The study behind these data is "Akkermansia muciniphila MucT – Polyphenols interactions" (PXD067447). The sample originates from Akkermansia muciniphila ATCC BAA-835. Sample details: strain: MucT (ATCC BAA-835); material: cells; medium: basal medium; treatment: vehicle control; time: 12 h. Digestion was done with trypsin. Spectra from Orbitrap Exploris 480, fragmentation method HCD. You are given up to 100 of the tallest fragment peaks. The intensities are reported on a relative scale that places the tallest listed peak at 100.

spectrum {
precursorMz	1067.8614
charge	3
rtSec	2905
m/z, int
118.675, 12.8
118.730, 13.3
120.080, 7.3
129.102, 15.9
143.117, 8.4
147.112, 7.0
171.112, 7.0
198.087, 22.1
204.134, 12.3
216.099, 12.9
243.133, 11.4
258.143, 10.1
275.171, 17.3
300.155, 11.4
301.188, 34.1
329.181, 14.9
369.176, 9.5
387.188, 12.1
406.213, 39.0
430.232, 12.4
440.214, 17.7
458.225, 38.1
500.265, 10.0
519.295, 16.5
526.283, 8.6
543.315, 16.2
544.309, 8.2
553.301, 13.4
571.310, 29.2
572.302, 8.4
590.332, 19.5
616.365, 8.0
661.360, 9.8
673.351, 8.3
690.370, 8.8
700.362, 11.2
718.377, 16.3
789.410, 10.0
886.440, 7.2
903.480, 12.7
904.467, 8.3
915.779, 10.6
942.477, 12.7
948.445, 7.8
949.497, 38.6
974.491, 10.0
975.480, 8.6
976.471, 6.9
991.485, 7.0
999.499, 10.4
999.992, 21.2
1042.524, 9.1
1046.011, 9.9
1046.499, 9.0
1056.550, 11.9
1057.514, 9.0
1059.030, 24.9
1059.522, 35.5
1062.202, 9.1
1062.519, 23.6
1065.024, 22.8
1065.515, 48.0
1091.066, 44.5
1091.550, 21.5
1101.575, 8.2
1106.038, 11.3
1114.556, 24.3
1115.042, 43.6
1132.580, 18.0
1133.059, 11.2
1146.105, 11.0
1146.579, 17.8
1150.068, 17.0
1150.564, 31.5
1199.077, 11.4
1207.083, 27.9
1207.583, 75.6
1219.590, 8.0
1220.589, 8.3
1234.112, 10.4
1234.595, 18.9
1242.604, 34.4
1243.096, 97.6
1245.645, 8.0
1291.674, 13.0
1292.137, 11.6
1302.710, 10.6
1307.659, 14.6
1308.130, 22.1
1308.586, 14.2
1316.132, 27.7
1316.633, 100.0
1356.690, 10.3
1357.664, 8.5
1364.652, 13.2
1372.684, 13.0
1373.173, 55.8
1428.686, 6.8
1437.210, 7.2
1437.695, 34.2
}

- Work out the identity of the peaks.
  147.112: y1 +K | 204.134: y2 +G | 275.171: y3 +A | 406.213: y4 +M | 519.295: y5 +I | 590.332: y6 +A | 661.360: y7 +A | 903.480: y9 +EL | 1132.580: y11 +ND | 1219.590: y12 +S | 942.477: y19^2+ | 999.499: y20^2+ +N | 1065.024: y21^2+ +M | 1114.556: y22^2+ +V | 1150.068: y23^2+ +A | 1207.083: y24^2+ +N | 1242.604: y25^2+ +A | 1316.132: y26^2+ +F | 1372.684: y27^2+ +L | 1437.210: y28^2+ +E | 216.099: b3 +ASG | 329.181: b4 +L | 458.225: b5 +E | 571.310: b6 +L | 718.377: b7 +F | 789.410: b8 +A | 974.491: b10 +NA | 129.102: y1-H2O | 258.143: y3-NH3 | 1106.038: y22-NH3^2+ | 1234.112: y25-NH3^2+ | 1428.686: y28-NH3^2+ | 198.087: b3-H2O | 440.214: b5-H2O | 553.301: b6-H2O | 700.362: b7-H2O | 886.440: b9-NH3 | 1056.550: b11-NH3 | 1357.664: b14-H2O | 301.188: a4 | 430.232: a5 | 543.315: a6 | 1062.202: precursor-NH3^3+ | 300.155: GLE internal | 387.188: SGLE internal | 120.080: immonium F | 1150.564: y23^2+ M+1 | 1207.583: y24^2+ M+1 | 1220.589: y12 M+1 | 1243.096: y25^2+ M+1

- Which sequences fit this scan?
  ASGLELFANAVMNGGGLKDHSNDELAAIMAGK
Certainty: 0.99
Could also be: nothing close

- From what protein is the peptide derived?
  Peptidase M16 domain protein (Amuc_0576, B2UPD6), residues 537 to 568.

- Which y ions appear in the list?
  y1, y2, y3, y4, y5, y6, y7, y9, y11, y12, y19, y20, y21, y22, y23, y24, y25, y26, y27 and y28.

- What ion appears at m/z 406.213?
  m/z: 406.213 | Ion: y4 | Description: the last 4 residues (MAGK), charge 1+

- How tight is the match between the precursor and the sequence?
  With a calculated m/z of 1067.8604, the error comes to +0.9 ppm.